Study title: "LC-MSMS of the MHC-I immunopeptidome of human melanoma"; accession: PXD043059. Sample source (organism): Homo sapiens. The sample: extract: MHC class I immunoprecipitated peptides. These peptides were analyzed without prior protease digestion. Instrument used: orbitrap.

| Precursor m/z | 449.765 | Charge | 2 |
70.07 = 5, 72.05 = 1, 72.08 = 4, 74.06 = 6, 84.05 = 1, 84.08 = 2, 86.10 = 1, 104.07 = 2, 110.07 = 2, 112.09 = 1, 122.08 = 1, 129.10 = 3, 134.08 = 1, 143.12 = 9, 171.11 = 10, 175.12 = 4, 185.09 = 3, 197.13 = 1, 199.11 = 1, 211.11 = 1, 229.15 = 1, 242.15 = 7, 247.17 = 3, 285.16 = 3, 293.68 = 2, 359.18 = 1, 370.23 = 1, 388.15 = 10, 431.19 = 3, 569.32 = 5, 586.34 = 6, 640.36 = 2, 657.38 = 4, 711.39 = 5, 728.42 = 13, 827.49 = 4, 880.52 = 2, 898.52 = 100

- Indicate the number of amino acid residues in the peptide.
  9 residues long.

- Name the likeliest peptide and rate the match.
  1. AVAAPSRAR	0.99

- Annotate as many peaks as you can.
  prec+ (898.52) | y7+ (728.42) | b2+ (171.11) | a2+ (143.12) | b3+ (242.15) | y5+ (586.34) | imm(P) (70.07) | y5-NH3+ (569.32) | y7-NH3+ (711.39) | y1+ (175.12) | y6+ (657.38) | imm(V) (72.08) | y8+ (827.49) | y5-NH3++ (285.16) | y5++ (293.68) | y6-NH3+ (640.36) | imm(R-NH3) (112.09)

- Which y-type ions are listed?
  y1, y5, y6, y7 and y8.

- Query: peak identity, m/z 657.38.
  Identity of m/z 657.38: y6+ - the last 6 residues (APSRAR), charge 1+.

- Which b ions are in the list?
  b2 and b3.

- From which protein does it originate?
  ER membrane protein complex subunit 10 (EMC10, Q5UCC4), residues 18 to 26.